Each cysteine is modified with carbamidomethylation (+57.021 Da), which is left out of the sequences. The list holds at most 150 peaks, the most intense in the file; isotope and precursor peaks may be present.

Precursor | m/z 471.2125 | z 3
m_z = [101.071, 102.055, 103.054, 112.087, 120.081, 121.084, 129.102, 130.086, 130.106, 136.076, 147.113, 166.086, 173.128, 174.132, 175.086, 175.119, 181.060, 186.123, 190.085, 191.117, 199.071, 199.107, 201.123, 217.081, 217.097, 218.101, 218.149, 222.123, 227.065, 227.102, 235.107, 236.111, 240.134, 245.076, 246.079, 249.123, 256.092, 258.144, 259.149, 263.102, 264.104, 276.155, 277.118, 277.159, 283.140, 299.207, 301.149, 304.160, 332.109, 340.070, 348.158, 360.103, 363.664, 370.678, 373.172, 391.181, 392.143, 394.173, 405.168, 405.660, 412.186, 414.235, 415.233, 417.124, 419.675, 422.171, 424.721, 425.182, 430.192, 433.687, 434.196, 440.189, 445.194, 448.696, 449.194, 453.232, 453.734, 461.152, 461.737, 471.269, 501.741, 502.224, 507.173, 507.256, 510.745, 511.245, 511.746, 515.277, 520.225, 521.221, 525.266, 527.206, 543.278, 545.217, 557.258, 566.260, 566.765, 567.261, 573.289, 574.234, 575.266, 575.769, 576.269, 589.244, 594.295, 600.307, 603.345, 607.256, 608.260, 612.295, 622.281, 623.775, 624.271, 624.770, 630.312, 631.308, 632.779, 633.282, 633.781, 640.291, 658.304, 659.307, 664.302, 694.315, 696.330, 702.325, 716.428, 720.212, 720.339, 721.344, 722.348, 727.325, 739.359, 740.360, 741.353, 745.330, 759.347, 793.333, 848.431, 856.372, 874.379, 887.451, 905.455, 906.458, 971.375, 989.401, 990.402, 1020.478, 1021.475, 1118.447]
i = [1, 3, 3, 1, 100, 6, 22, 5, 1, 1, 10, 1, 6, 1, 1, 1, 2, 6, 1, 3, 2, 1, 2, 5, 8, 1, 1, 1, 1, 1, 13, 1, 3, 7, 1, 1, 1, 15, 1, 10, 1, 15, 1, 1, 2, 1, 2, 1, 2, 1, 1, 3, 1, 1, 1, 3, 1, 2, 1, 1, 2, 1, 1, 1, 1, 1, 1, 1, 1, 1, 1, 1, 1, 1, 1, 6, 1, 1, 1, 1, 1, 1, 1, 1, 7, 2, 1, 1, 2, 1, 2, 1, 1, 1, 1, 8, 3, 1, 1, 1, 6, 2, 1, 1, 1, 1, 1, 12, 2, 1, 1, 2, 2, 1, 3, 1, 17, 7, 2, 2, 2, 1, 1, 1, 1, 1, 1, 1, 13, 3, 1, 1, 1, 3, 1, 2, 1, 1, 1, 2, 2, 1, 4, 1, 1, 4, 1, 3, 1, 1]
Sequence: FDEDGKLSEDEK
ID confidence: confident
Modified residues: none | Mass error: +0.4 ppm | Share of listed intensity explained: 79% | Backbone bonds with an ion: 11 of 11 | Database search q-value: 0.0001 | Measured neutral mass: 1410.616 Da | Order not fixed by the main ion series: none
Fragment ions: 147.113 y1, 276.155 y2, 391.181 y3, 520.225 y4, 607.256 y5, 720.339 y6, 848.431 y7, 424.721 y7²⁺, 905.455 y8, 453.232 y8²⁺, 1020.478 y9, 510.745 y9²⁺, 575.266 y10²⁺, 632.779 y11²⁺, 263.102 b2, 392.143 b3, 507.173 b4, 129.102 y1-H2O, 130.086 y1-NH3, 258.144 y2-H2O, 373.172 y3-H2O, 589.244 y5-H2O, 702.325 y6-H2O, 887.451 y8-H2O, 501.741 y9-H2O²⁺, 566.260 y10-H2O²⁺, 623.775 y11-H2O²⁺, 502.224 b9-H2O²⁺, 235.107 a2, 173.128 int. LS-CO, 186.123 int. GK, 199.071 int. SE-H2O, 201.123 int. LS, 217.081 int. SE, 227.065 int. DE-H2O, 245.076 int. DE, 299.207 int. GKL, 301.149 int. DGK, 332.109 int. SED, 360.103 int. DED, 414.235 int. DGKL, 417.124 int. DEDG, 430.192 int. EDGK, 445.194 int. LSED, 461.152 int. SEDE, 102.055 E immonium, 120.081 F immonium, 121.084 F immonium iso1, 130.106 y1-H2O iso1, 174.132 int. LS-CO iso1, 236.111 a2 iso1, 246.079 int. DE iso1, 259.149 y2-H2O iso1, 264.104 b2 iso1, 277.159 y2 iso1, 453.734 y8²⁺ iso1, 511.245 y9²⁺ iso1, 511.746 y9²⁺ iso2, 566.765 y10-H2O²⁺ iso1, 575.769 y10²⁺ iso1, 576.269 y10²⁺ iso2, 608.260 y5 iso1, 633.282 y11²⁺ iso1, 633.781 y11²⁺ iso2, 721.344 y6 iso1, 722.348 y6 iso2, 906.458 y8 iso1, 1021.475 y9 iso1

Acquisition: Sample origin: Marchantia polymorpha. Sample conditions: run type: fraction series; material: thallus with rhizoids; pooled conditions: Tak-1, Tak-2, Mpfer-1, Mpmri-1; extract: strong cation exchange fractionation; fraction: SCX fraction 5. Proteins were subjected to digestion with trypsin. The instrument was Q Exactive Plus, and the fragmentation method was HCD.